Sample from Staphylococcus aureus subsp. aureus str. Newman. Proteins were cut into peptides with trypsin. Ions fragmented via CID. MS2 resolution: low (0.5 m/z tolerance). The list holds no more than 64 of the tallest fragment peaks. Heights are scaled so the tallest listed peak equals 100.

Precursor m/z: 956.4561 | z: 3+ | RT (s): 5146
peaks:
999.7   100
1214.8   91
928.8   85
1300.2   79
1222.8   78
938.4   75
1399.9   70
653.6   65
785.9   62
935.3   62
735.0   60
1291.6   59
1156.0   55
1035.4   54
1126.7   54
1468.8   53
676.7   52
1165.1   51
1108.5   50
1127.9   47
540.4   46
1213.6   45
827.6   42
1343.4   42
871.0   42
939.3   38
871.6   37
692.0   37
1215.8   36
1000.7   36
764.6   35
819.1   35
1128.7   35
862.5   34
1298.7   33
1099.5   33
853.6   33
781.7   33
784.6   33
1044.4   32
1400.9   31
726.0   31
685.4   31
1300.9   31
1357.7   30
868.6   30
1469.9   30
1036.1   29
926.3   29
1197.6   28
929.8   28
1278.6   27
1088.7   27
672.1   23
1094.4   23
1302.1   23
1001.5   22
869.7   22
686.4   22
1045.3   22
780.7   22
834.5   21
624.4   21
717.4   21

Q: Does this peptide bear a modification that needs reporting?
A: Reportable modification: yes; a heavy SILAC label on R8 and a heavy SILAC label on K27.

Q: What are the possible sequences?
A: GSNDTLNR(+10)EEGDAVGQSQAFQLDGVNK(+8)
Estimated confidence: confident

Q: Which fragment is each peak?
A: 540.4: y5 | 653.6: y6 | 672.1: y12++ | 685.4: b13++ | 735.0: b14++ | 781.7: y7 | 827.6: b16++ | 868.6: b8 | 926.3: b18-H2O++ | 928.8: y8 | 929.8: y8 13C | 935.3: b18++ | 999.7: y9 | 1044.4: b20++ | 1126.7: b10 | 1197.6: y22++ | 1214.8: y11 | 1215.8: y11 13C | 1298.7: b12 | 1300.2: b25++ | 1399.9: y13 | 1400.9: y13 13C | 1468.8: b14 | 1469.9: b14 13C